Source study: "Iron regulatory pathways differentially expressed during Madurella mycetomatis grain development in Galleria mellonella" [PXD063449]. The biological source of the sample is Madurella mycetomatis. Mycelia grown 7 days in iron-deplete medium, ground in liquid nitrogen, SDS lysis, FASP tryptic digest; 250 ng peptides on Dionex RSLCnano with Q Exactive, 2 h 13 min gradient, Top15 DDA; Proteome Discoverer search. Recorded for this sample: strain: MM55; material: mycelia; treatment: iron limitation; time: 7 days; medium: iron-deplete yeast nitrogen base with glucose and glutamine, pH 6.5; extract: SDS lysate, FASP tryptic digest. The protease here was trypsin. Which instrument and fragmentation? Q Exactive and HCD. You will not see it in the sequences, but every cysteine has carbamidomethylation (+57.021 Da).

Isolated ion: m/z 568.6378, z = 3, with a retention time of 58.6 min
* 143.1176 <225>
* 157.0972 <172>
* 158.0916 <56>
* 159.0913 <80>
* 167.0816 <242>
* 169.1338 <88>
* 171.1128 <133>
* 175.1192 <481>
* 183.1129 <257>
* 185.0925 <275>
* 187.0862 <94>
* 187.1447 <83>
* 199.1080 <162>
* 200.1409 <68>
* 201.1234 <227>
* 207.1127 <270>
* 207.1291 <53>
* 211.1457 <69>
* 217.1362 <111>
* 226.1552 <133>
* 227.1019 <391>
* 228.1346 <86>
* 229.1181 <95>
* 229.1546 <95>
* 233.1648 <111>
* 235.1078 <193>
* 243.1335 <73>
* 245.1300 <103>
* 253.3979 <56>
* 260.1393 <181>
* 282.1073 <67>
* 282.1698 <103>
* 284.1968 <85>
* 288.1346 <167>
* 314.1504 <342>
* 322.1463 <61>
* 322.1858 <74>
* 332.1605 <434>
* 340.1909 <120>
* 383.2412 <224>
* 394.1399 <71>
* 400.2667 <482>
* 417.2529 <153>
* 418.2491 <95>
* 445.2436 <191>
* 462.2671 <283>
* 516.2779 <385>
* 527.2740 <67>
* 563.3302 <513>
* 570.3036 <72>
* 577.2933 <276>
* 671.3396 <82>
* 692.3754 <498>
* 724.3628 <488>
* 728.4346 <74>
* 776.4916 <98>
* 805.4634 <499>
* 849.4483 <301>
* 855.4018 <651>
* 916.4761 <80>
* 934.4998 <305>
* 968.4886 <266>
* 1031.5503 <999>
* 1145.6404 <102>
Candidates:
1. LDPSFLPEIEYPKR | 0.99
Chemical formula: C80H122N18O23; Calculated monoisotopic mass: 1702.8930 Da; Precursor mass error: -0.9 ppm; Backbone bonds with an ion: 8 of 13; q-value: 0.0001; Protein match: NAD-specific glutamate dehydrogenase (MMYC01_210667, A0A175VPX0); Taxon: Madurella mycetomatis; Neutral mass: 1702.892 Da; Order taken from the database: L1-D2, P3-L6, P12-K13
Ions assigned: 158.0916 y1-NH3, 175.1192 y1, 201.1234 a2, 229.1181 b2, 282.1698 y4++, 314.1504 internal-PSF-H2O, 332.1605 internal-PSF, 383.2412 y3-NH3, 400.2667 y3, 445.2436 internal-PSFL, 516.2779 y8++, 563.3302 y4, 671.3396 internal-PSFLPE, 692.3754 y5, 805.4634 y6, 934.4998 y7, 1031.5503 y8